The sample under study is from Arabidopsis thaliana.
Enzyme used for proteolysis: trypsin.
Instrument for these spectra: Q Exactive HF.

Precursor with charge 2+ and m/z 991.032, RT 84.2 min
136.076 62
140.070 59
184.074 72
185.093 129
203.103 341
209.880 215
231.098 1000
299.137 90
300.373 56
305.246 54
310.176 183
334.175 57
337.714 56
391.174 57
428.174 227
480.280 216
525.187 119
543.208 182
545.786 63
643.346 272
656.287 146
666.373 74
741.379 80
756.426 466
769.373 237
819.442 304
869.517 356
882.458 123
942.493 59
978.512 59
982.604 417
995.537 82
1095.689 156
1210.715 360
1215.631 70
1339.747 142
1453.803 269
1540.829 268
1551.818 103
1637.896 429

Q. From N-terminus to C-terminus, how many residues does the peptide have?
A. It contains 17 residues.

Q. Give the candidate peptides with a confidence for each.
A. TELPSNEDLLILYGLYK
Reliability: very strong
Lower-ranked matches: none

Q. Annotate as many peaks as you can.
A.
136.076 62 [imm Y]
140.070 59 [?]
184.074 72 [?]
185.093 129 [internal PS]
203.103 341 [a2]
209.880 215 [?]
231.098 1000 [b2]
299.137 90 [internal PSN]
300.373 56 [?]
305.246 54 [?]
310.176 183 [y2]
334.175 57 [internal LYG]
337.714 56 [?]
391.174 57 [?]
428.174 227 [?]
480.280 216 [y4]
525.187 119 [?]
543.208 182 [internal PSNED]
545.786 63 [?]
643.346 272 [y5]
656.287 146 [internal PSNEDL]
666.373 74 [?]
741.379 80 [?]
756.426 466 [y6]
769.373 237 [?]
819.442 304 [y14^2+]
869.517 356 [y7]
882.458 123 [?]
942.493 59 [?]
978.512 59 [?]
982.604 417 [y8]
995.537 82 [?]
1095.689 156 [y9]
1210.715 360 [y10]
1215.631 70 [?]
1339.747 142 [y11]
1453.803 269 [y12]
1540.829 268 [y13]
1551.818 103 [?]
1637.896 429 [y14]